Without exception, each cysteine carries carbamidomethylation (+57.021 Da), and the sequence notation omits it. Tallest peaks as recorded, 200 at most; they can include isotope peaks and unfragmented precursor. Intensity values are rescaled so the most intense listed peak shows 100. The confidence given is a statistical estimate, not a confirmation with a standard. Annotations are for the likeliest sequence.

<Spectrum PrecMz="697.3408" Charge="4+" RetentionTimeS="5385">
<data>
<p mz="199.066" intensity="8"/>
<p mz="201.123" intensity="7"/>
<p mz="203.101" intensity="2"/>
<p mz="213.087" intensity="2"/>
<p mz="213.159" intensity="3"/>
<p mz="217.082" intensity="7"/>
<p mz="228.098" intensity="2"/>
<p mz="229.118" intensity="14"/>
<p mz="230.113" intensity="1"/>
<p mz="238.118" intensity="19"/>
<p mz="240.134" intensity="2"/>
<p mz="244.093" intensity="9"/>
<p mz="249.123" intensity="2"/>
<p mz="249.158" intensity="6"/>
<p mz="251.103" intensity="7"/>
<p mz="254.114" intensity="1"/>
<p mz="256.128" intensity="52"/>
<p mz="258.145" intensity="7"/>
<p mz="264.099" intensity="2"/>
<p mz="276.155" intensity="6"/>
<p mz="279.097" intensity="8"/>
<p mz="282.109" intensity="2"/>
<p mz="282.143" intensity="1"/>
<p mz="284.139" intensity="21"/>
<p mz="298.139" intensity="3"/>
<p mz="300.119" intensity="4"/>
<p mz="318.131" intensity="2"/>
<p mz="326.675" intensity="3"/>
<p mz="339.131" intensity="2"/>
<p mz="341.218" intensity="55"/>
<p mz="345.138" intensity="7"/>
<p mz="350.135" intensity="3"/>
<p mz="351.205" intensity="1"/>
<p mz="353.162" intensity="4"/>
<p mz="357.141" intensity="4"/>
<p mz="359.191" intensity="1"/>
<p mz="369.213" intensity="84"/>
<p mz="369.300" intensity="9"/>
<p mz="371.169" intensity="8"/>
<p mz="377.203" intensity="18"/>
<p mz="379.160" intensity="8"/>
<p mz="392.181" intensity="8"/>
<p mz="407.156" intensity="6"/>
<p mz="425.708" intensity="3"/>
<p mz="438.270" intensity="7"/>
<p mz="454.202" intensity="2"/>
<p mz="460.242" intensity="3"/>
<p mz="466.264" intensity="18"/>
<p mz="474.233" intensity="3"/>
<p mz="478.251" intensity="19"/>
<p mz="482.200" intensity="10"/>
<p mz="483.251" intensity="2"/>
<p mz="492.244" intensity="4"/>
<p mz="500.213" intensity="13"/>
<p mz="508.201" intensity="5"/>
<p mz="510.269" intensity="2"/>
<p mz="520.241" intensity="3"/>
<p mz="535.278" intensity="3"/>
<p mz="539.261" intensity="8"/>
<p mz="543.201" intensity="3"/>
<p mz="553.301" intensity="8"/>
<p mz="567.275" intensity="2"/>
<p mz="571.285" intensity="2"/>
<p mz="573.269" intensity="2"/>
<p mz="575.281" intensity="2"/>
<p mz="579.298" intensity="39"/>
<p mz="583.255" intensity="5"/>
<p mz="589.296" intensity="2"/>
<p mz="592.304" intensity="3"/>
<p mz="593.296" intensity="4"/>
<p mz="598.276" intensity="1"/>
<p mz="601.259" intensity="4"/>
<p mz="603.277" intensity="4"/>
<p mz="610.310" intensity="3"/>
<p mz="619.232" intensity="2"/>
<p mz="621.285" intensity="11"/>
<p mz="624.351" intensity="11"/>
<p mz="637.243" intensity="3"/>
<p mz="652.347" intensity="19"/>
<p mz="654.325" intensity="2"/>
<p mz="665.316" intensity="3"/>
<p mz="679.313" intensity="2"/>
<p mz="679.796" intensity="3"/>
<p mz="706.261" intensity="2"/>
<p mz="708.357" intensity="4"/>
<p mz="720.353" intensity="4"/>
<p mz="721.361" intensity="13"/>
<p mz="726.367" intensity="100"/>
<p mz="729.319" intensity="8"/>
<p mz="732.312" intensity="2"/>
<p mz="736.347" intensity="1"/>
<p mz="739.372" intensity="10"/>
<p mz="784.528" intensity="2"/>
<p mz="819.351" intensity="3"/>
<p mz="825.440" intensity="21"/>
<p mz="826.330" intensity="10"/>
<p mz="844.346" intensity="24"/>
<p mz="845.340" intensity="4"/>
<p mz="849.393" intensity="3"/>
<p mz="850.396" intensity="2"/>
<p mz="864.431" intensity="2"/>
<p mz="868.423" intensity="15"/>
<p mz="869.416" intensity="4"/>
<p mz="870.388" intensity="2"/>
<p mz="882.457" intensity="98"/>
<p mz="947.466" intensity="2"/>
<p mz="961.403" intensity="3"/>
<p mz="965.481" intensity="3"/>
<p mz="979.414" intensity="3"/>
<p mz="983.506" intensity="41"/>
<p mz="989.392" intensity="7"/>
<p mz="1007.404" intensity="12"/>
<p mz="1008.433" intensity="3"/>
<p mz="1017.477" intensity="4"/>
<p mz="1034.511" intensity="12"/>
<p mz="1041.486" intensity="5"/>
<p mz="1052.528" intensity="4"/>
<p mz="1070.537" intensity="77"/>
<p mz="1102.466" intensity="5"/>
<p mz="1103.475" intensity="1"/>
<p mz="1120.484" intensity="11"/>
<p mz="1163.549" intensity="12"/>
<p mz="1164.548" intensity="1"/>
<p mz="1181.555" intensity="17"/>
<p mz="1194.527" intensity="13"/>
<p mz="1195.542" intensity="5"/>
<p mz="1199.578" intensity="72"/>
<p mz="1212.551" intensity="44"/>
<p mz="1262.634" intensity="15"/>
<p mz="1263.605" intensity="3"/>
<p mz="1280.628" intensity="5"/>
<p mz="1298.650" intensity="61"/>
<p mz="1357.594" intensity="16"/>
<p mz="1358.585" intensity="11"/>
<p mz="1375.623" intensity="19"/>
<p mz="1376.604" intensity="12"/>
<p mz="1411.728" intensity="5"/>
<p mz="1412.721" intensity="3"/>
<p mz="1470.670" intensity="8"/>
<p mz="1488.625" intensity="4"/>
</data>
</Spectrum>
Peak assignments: 201.123 int VE-CO, 203.101 int TT, 213.159 int IV, 217.082 int SE, 229.118 int VE, 230.113 int TGA, 238.118 b3-H2O, 244.093 int GAD, 249.123 int FT, 251.103 int DY-CO, 256.128 b3, 258.145 y2-H2O, 276.155 y2, 279.097 int DY, 284.139 int PW, 300.119 int SET-H2O, 318.131 int SET, 341.218 a4, 345.138 int TGAD, 350.135 int ADY, 351.205 b4-H2O, 353.162 int PWS-H2O, 359.191 y3-H2O, 369.213 b4, 371.169 int PWS, 377.203 y3, 392.181 int DYI, 407.156 int GADY, 438.270 a5, 460.242 y4-H2O, 466.264 b5, 478.251 y4, 483.251 y9-H2O 2+, 500.213 int PWSE, 579.298 y5, 601.259 int PWSET, 624.351 a6, 652.347 b6, 708.357 y6-H2O, 721.361 b7-H2O, 726.367 y6, 739.372 b7, 825.440 y7, 868.423 b8, 882.457 y8, 965.481 y9-H2O, 983.506 y9, 1052.528 y10-H2O, 1070.537 y10, 1181.555 y11-H2O, 1194.527 b12-H2O, 1199.578 y11, 1212.551 b12, 1280.628 y12-H2O, 1298.650 y12, 1357.594 b13-H2O, 1358.585 b13-H2O iso1, 1375.623 b13, 1411.728 y13, 1412.721 y13 iso1, 1470.670 b14-H2O
Leading candidate: PSAIPWSETGADYIVESTGVFTTTEK
Conf.: confident
Modified residues: none
Elemental formula: C125H188N28O44
Monoisotopic mass: 2785.3334 Da
Precursor error: +0.2 ppm
Share of listed intensity explained: 77%
Bond coverage: 19 of 25
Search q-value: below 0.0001
Organism: Sordaria macrospora
Order not fixed by the main ion series: P1-A3, T9-D12, E25-K26

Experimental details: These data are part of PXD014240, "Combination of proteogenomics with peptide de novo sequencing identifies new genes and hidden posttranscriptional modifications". The sample was taken from Sordaria macrospora. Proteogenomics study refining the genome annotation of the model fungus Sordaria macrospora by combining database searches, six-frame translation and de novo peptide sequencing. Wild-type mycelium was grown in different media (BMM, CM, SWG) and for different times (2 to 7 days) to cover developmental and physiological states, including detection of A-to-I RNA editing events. Sample conditions: strain: R19027 (wild type); genotype: wild type; genome: PRJNA391581; material: mycelium; time: 7 days; medium: BMM liquid medium; method: trypsin digestion, pH 8. Proteolysis was carried out with trypsin.